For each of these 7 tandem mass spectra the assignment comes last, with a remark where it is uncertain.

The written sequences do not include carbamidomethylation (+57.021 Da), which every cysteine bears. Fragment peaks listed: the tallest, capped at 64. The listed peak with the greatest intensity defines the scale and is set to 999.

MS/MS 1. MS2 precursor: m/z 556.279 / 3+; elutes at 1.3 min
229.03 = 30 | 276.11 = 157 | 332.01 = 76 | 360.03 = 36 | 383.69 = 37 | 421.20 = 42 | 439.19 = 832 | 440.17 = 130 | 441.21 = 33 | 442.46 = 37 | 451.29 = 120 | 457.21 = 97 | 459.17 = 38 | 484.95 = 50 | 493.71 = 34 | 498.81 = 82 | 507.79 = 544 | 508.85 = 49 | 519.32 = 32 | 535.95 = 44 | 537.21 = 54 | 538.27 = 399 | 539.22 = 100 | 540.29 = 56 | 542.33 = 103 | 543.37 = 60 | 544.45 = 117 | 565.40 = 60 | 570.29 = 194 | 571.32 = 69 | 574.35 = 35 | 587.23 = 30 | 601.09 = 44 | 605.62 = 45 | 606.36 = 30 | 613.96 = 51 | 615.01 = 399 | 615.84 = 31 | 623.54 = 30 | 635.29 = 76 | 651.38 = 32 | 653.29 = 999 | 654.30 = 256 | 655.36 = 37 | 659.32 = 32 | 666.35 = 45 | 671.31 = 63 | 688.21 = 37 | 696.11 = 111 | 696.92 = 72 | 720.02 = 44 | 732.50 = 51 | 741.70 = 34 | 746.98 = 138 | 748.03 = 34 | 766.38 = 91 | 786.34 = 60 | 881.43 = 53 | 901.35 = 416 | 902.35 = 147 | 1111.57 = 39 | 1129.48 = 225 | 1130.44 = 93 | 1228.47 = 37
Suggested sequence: [Delta:H(2)C(2)]-LGYPITDDLDVYTR, probability 85%
Modifications: an acetaldehyde adduct on the N-terminus
Explained intensity: 77%
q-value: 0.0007
Fragment ions:
y2 276.11
b3 360.03
y6^2 383.69
y3-H2O 421.20
y3 439.19
y3 iso1 440.17
b8^2 451.29
b4 457.21
y8^2 or b9-H2O^2 498.81
b9^2 507.79
y4 538.27
y4 iso1 539.22
a5 542.33
b10^2 565.40
b5 570.29
b5 iso1 571.32
b11^2 615.01
y5-H2O 635.29
y5 653.29
b6 671.31
b12^2 696.11
b13^2 746.98
y6 766.38
b7 786.34
y7 881.43
b8 901.35
b8 iso1 902.35
b10 1129.48
b10 iso1 1130.44
b11 1228.47

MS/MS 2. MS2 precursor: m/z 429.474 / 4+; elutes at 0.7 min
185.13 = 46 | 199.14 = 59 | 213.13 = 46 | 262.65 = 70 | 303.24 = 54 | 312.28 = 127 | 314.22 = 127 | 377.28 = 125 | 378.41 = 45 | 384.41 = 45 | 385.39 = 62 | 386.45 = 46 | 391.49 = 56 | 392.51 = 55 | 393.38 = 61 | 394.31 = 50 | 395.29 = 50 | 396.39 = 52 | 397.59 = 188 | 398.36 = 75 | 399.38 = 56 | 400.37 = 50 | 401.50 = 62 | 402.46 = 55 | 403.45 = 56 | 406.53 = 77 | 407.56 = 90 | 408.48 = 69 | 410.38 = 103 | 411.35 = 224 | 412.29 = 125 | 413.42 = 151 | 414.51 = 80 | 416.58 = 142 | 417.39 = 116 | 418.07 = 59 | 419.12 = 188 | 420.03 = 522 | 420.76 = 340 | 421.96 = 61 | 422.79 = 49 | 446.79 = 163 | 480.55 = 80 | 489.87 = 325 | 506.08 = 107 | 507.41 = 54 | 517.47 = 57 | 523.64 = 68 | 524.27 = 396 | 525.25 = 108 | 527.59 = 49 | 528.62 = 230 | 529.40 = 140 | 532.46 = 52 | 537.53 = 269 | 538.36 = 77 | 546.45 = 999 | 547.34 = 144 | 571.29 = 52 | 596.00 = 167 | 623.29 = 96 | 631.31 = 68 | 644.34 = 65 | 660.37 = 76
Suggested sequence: EKGHEQLVGLVM[Oxidation]TEK selected as M+1, probability 99%
Modifications: oxidation on M12
Explained intensity: 38%
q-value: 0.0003
Fragment ions:
y5^2 312.28
y3 377.28
y3 iso1 378.41
y7^2 or b11^3 397.59
y8^2 or b12^3 446.79
b9^2 489.87
y4 524.27
y4 iso1 525.25
b10-H2O^2 537.53
b10^2 546.45
b11^2 596.00
y5 623.29

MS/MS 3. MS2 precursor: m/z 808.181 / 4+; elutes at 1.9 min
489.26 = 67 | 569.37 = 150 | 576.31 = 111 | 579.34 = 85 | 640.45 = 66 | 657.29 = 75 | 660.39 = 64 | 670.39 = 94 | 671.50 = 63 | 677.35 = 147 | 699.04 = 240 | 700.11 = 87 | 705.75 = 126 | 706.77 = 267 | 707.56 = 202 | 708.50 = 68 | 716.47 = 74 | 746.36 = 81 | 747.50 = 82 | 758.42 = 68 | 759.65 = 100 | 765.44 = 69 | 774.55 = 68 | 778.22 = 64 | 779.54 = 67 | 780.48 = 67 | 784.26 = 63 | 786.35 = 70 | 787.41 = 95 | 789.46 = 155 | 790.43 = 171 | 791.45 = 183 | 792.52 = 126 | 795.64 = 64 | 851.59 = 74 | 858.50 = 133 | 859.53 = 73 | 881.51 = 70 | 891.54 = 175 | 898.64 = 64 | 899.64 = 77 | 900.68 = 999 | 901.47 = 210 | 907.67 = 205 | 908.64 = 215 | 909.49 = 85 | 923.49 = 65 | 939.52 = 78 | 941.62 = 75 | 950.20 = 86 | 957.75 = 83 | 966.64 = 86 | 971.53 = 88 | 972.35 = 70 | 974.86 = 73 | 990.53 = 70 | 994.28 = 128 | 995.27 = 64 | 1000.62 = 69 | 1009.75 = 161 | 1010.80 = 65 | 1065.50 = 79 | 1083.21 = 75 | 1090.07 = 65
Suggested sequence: LDVAGITGPVAAYSVP[Oxidation]ANIGELTLTLTSEVNK, probability 25% / LDVAGITGP[Oxidation]VAAYSVPANIGELTLTLTSEVNK, probability 5%
Fragment ions under the best match:
y4 489.26
b6 569.37
y5 576.31
b7 670.39
y6 677.35
y14^2 759.65
y7 790.43
y8 891.54
y17^2 908.64
b10 923.49
y20^2 1083.21

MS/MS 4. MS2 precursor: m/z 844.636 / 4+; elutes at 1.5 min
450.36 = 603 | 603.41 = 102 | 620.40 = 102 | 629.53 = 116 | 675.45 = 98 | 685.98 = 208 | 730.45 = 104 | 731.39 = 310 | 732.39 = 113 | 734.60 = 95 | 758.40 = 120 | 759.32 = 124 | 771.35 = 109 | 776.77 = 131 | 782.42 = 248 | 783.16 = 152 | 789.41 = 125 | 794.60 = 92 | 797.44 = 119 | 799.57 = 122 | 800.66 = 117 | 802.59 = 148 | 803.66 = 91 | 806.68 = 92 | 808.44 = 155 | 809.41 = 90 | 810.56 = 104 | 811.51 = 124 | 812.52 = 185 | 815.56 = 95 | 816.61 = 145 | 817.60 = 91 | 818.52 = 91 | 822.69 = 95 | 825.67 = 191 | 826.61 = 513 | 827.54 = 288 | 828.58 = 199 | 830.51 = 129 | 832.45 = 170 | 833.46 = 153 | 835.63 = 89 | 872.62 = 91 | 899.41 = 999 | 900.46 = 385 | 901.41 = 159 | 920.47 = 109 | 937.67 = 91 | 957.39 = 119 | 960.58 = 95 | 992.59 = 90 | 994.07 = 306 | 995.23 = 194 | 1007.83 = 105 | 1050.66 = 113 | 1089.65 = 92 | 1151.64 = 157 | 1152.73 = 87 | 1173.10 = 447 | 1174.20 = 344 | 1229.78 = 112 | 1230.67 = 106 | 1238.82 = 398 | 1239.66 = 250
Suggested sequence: QENVYYYITTLNENYHMPAMPAGAEEGIR selected as M+1, probability 75% / QENVYYYITTLNEN[Deamidated]YHMPAMPAGAEEGIR, probability 5%
Fragment ions under the best match:
y9^2 450.36
y5 603.41
y7 731.39
y7 iso1 732.39
b6 797.44
y8 802.59
y8 iso1 803.66
y15^2 815.56
y16^2 872.62
y9 899.41
y9 iso1 900.46
b7 960.58
y18^2 994.07
y19^2 1050.66
y21^2 1151.64
b19^2 1173.10
b20^2 1238.82

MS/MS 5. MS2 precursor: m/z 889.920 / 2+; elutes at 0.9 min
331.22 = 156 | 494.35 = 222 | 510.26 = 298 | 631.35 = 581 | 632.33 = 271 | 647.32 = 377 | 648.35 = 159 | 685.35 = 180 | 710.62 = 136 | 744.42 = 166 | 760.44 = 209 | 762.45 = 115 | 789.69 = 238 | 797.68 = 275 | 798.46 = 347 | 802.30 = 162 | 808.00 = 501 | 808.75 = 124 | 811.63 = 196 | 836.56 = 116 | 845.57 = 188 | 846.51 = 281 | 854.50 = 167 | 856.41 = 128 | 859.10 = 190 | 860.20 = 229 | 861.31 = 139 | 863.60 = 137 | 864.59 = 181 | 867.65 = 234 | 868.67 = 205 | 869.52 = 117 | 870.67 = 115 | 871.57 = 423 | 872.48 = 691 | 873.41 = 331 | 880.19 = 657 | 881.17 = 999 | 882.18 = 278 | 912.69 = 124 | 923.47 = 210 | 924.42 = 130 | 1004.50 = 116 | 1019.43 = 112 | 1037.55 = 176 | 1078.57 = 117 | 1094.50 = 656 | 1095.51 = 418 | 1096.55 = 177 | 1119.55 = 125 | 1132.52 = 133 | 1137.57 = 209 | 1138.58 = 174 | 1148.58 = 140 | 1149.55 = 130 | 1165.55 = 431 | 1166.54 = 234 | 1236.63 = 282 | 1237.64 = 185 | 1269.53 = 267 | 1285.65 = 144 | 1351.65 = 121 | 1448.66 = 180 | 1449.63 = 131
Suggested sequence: AINEDAAGNYIH[Oxidation]YGVR, probability 85%
Modifications: oxidation on H12
Explained intensity: 40%
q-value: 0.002
Fragment ions:
y3 331.22
y4 494.35
y5 647.32
y5 iso1 648.35
b7 685.35
y6 760.44
y15^2 854.50
b9 856.41
precursor-H2O^2 881.17
y7 923.47
y7 iso1 924.42
b10 1019.43
y8 1037.55
y9 1094.50
y9 iso1 1095.51
b11 1132.52
y10-NH3 1148.58
y10 1165.55
y10 iso1 1166.54
y11 1236.63
y11 iso1 1237.64
b12 1285.65
y12 1351.65
b13 1448.66
b13 iso1 1449.63

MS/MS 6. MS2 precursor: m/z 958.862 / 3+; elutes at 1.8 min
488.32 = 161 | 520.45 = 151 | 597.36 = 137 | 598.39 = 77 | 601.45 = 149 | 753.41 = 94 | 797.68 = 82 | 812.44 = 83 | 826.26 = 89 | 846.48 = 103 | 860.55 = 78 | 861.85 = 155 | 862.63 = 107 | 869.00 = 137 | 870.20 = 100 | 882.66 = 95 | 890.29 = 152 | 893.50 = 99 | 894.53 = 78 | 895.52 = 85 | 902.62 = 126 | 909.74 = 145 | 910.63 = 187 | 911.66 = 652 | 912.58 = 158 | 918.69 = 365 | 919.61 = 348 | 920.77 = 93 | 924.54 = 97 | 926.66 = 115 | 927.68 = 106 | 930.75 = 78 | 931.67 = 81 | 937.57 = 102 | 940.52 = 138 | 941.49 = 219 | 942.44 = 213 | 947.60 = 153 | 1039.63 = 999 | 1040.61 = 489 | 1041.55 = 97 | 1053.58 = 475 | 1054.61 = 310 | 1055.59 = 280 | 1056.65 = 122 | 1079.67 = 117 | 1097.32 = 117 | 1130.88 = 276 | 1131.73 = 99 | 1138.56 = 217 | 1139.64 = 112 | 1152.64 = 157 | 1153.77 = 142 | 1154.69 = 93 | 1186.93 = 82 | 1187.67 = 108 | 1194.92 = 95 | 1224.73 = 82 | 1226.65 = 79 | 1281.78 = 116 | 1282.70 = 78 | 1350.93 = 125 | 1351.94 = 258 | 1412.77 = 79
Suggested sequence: none found

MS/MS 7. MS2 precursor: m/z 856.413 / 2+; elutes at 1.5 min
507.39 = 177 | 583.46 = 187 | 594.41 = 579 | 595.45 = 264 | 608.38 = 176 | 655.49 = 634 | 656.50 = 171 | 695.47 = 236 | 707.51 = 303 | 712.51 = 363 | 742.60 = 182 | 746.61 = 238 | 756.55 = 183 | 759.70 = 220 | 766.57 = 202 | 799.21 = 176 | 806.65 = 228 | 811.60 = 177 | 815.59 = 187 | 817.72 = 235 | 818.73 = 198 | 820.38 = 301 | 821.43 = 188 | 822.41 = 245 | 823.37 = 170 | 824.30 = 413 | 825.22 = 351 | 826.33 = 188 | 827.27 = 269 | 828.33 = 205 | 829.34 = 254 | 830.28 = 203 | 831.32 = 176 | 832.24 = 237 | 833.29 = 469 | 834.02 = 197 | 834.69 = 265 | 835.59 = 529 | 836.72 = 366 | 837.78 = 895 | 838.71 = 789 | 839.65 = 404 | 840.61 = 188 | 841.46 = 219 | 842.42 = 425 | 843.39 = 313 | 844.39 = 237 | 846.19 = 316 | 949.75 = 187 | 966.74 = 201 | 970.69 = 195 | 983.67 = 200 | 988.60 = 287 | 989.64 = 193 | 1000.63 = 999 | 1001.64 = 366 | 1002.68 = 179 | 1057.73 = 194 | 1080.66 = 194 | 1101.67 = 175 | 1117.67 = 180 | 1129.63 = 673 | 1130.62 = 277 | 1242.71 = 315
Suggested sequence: not identified

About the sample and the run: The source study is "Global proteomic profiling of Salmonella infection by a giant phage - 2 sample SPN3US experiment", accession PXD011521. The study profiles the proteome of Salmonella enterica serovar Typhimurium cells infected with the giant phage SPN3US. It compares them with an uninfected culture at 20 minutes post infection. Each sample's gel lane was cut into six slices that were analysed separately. The protease used was trypsin. What were the spectra measured on? LTQ Orbitrap Velos. The fragment scans are low resolution (about ±0.5 m/z).